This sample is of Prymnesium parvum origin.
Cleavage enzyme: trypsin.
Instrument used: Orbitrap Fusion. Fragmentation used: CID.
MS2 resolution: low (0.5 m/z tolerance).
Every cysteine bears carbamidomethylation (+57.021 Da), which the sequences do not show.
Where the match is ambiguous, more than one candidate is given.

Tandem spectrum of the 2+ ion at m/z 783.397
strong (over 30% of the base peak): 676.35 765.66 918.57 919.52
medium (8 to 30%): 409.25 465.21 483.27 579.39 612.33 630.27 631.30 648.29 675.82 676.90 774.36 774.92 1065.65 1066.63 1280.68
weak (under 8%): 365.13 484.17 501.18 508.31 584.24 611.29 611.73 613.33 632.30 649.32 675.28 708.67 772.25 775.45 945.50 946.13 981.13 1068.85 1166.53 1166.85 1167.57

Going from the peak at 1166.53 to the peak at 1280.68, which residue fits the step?
It works out to 114.15, which fits asparagine (N) (residue mass 114.04).

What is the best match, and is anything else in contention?
  EGVNTFPLEAVYAR - almost certain

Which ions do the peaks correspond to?
409.25 -> y3, 483.27 -> b5-H2O, 501.18 -> b5, 508.31 -> y4, 579.39 -> y5, 630.27 -> b6-H2O, 648.29 -> b6, 649.32 -> b6 isotope, 774.36 -> precursor-H2O++, 918.57 -> y8, 919.52 -> y8 isotope, 1065.65 -> y9, 1066.63 -> y9 isotope, 1166.53 -> y10, 1280.68 -> y11

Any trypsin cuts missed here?
None were missed.